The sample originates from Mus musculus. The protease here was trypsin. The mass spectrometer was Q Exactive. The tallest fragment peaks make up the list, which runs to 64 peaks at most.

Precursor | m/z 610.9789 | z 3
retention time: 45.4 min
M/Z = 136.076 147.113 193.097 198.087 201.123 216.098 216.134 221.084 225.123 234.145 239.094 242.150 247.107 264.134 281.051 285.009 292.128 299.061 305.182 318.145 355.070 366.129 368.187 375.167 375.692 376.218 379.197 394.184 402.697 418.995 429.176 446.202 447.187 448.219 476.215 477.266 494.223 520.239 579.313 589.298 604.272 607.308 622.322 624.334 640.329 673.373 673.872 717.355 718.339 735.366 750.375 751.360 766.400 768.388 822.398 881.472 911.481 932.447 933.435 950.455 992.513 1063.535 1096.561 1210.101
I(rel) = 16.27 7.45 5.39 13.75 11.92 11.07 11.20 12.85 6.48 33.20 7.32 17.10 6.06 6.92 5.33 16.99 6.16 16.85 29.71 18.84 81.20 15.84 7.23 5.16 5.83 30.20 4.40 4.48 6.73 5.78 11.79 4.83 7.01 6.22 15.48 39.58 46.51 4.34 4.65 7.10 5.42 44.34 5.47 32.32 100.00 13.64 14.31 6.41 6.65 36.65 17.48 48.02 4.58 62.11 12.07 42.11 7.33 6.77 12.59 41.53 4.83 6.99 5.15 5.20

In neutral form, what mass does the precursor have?
1829.915 Da, which is the difference m/z − 1.00728 multiplied by 3.

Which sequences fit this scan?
{"KSYDLQSQLQYTAASK": "99%"}

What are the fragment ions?
- 136.076: imm(Y)
- 147.113: y1
- 198.087: internal QS-H2O
- 216.098: internal QS
- 216.134: b2
- 234.145: y2
- 242.150: internal LQ
- 264.134: internal QY-CO
- 292.128: internal QY
- 305.182: y3
- 366.129: internal SYD
- 368.187: b6^2+
- 375.692: y7-H2O^2+
- 376.218: y4
- 379.197: b3
- 402.697: b7-H2O^2+
- 476.215: b4-H2O
- 477.266: y5
- 494.223: b4
- 520.239: internal YDLQ
- 579.313: a5
- 589.298: b5-H2O
- 607.308: b5
- 622.322: y6-H2O
- 640.329: y6
- 717.355: b6-H2O
- 718.339: b6-NH3
- 735.366: b6
- 750.375: y7-H2O
- 751.360: y7-NH3
- 768.388: y7
- 822.398: b7
- 881.472: y8
- 932.447: b8-H2O
- 933.435: b8-NH3
- 950.455: b8
- 1063.535: b9
- 1096.561: y10

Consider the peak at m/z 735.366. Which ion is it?
The signal at m/z 735.366 is annotated b6: the first 6 residues (KSYDLQ), charge 1+.